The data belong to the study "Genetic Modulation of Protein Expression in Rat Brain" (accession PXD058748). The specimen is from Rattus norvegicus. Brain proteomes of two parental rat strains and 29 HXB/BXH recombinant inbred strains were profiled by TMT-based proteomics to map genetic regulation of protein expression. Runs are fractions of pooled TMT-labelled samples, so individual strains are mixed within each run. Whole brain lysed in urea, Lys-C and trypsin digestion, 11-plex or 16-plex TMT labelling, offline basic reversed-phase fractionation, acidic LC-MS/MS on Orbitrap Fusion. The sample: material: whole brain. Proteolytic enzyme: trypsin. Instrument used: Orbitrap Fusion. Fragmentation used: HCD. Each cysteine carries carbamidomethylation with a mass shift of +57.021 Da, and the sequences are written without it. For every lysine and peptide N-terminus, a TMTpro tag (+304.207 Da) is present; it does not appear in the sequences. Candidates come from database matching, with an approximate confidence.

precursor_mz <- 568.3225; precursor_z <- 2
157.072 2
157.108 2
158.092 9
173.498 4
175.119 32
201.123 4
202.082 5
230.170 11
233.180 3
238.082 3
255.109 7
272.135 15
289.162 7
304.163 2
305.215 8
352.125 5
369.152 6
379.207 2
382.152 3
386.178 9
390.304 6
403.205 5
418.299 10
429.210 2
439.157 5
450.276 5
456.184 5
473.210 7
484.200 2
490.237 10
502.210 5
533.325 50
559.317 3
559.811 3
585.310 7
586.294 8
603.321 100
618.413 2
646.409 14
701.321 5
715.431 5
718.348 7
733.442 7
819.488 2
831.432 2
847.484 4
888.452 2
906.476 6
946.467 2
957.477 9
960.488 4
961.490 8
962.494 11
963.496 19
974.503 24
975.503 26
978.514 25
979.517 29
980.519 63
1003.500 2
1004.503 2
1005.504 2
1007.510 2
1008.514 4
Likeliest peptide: LDISNNR - 0.65; alternatively LDLSNNR - 0.10; alternatively IDISNNR - 0.10; alternatively IDLSNNR - 0.10
Mass alone cannot separate the I and L versions.
Annotated peaks (first sequence): 175.12 -> y1 | 289.16 -> y2 | 403.21 -> y3 | 490.24 -> y4 | 603.32 -> y5 | 718.35 -> y6 | 418.30 -> b1 | 533.33 -> b2 | 646.41 -> b3 | 733.44 -> b4 | 847.48 -> b5 | 157.11 -> y1-H2O | 158.09 -> y1-NH3 | 272.14 -> y2-NH3 | 386.18 -> y3-NH3 | 473.21 -> y4-NH3 | 585.31 -> y5-H2O | 586.29 -> y5-NH3 | 701.32 -> y6-NH3 | 715.43 -> b4-H2O | 390.30 -> a1 | 618.41 -> a3 | 819.49 -> a5 | 559.32 -> prec-H2O(2+) | 559.81 -> prec-NH3(2+) | 201.12 -> IS internal | 202.08 -> SN internal | 429.21 -> ISNN internal | 305.22 -> cleaved tag